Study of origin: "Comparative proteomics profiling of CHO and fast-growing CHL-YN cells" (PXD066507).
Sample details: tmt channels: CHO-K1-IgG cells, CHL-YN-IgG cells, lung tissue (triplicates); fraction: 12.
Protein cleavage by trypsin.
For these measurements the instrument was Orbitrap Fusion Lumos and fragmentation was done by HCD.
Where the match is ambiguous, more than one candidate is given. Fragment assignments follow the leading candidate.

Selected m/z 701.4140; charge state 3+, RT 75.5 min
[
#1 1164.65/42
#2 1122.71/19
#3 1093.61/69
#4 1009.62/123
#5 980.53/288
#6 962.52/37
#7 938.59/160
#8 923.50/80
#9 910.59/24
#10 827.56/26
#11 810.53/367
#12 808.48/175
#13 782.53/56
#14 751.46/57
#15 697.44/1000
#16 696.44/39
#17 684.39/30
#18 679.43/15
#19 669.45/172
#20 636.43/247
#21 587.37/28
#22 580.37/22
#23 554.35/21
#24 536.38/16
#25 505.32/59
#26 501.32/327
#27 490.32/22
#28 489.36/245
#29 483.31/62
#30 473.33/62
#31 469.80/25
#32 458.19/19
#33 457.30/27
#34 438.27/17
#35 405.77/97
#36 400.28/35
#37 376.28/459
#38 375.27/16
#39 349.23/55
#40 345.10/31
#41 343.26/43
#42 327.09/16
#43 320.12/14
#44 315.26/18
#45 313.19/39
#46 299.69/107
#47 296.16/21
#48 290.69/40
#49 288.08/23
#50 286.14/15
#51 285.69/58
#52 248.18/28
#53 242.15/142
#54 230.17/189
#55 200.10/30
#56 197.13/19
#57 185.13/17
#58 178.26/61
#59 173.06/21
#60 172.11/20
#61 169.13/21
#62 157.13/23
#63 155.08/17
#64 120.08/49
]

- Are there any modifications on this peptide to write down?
  Yes, namely a TMT 6/10/11-plex tag on the N-terminus and a TMT 6/10/11-plex tag on K16.

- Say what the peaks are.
  376.28 (y1), 489.36 (y2), 636.43 (y3), 751.46 (y4), 808.48 (y5), 923.50 (y6), 980.53 (y7), 1093.61 (y8), 1164.65 (y9), 343.26 (b1), 400.28 (b2), 501.32 (b3), 697.44 (b5), 810.53 (b6), 938.59 (b7), 1009.62 (b8), 1122.71 (b9), 962.52 (y7-18), 483.31 (b3-18), 580.37 (b4-18), 679.43 (b5-18), 315.26 (a1), 473.33 (a3), 669.45 (a5), 782.53 (a6), 910.59 (a7), 157.13 (int(AL-28)), 169.13 (int(PV-28)), 172.11 (int(QA-28)), 173.06 (int(GD)), 185.13 (int(AL)), 197.13 (int(PV)), 200.10 (int(QA)), 242.15 (int(LQ)), 286.14 (int(LGD)), 288.08 (int(DGD)), 313.19 (int(LQA)), 320.12 (int(GDF)), 345.10 (int(GDGD)), 438.27 (int(PVLQ)), 120.08 (F immonium), 230.17 (intact tag)

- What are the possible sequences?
  1) [TMT6plex]-LGTPVLQALGDGDFIK[TMT6plex] (firm)

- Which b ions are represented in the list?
  b1, b2, b3, b5, b6, b7, b8 and b9.

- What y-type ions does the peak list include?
  y1, y2, y3, y4, y5, y6, y7, y8 and y9.